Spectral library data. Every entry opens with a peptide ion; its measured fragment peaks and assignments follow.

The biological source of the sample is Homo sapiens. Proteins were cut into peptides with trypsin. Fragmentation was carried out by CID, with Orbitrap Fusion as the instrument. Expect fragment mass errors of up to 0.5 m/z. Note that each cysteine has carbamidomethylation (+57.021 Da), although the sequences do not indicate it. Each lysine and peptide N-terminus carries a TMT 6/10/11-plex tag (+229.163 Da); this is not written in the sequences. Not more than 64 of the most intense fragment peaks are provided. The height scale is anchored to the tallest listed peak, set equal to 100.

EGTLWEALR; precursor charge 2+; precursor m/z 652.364
230.3 12
359.3 32 y3 or b1
376.2 10
409.0 5
416.4 5 b2
425.5 18
433.3 7
463.1 42
469.3 13
473.4 10 y8 2+
489.4 9 a3
507.0 38
509.0 5
517.0 11
536.5 20
545.5 78
570.6 5
588.4 5
591.4 5
601.5 6
602.5 8 a4
612.4 11 b4-H2O
617.5 25
620.4 100
630.4 60 b4
631.5 28 b4 M+1
634.8 25
636.7 20
637.6 23
639.1 10
640.3 10
641.0 6
643.5 65 precursor-H2O 2+
674.4 7 y5
692.0 6
703.1 79
706.3 8
728.4 6
758.5 5
759.2 63
759.9 67
762.7 7
787.4 12 y6
788.6 13
797.2 6
816.3 22 b5
817.4 9 b5 M+1
888.3 6
917.2 6
928.3 7
945.6 79 y8
961.5 10
1016.2 31
1017.3 7
1071.1 7
1074.3 11
1089.2 22
1090.2 10
1129.3 18
1145.3 16
1146.3 25
1147.3 17
1148.2 15
1149.3 17
Conf.: firm